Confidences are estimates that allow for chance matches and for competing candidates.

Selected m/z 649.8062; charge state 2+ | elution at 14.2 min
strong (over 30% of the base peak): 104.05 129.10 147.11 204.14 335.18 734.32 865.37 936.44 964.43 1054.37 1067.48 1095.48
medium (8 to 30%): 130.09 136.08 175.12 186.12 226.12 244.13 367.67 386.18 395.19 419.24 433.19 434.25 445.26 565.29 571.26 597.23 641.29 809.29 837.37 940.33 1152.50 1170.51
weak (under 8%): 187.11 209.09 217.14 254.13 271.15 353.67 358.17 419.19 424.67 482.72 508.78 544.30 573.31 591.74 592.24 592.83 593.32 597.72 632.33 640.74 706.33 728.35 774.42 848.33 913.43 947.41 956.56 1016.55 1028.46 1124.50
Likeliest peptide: NRDGQYMVMGK
Confidence: 99%
Elemental formula: C53H87N17O17S2; Calculated mass: 1297.5907 Da; Mass error: +5.5 ppm; Intensity explained: 77%; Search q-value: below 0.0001; Protein match: DNA-directed RNA polymerase subunit beta' (rpoC, Q727C6); Residues: 963-973; Species: Nitratidesulfovibrio vulgaris; Neutral mass: 1297.598 Da; Residues the ladder does not order: N1-R2, G4-Q5
Ion assignments: 104.05 imm. M; 129.10 y1-H2O; 130.09 y1-NH3; 136.08 imm. Y; 147.11 y1; 186.12 y2-H2O; 187.11 y2-NH3; 204.14 y2; 254.13 b2-NH3; 271.15 b2; 335.18 y3; 367.67 b6(2+); 386.18 b3; 424.67 b7-NH3(2+); 433.19 b7(2+); 434.25 y4; 482.72 b8(2+); 565.29 y5; 571.26 b5; 641.29 p-NH3(2+); 706.33 a6; 728.35 y6; 734.32 b6; 837.37 a7; 848.33 b7-NH3; 865.37 b7; 913.43 y8; 936.44 a8; 947.41 b8-NH3; 964.43 b8; 1028.46 y9; 1067.48 a9; 1095.48 b9; 1124.50 a10; 1152.50 b10

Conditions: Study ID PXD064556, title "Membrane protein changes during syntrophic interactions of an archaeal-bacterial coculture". Species in the dataset: Nitratidesulfovibrio vulgaris str. Hildenborough and Methanococcus maripaludis S2. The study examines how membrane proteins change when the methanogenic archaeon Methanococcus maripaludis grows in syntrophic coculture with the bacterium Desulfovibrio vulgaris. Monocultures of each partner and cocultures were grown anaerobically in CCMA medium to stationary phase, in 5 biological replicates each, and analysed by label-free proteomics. Recorded for this sample: material: whole cells; medium: CCMA medium, anaerobic, 37 °C; time: stationary phase. Digestion: trypsin. Which instrument and fragmentation? Orbitrap Exploris 480 and HCD.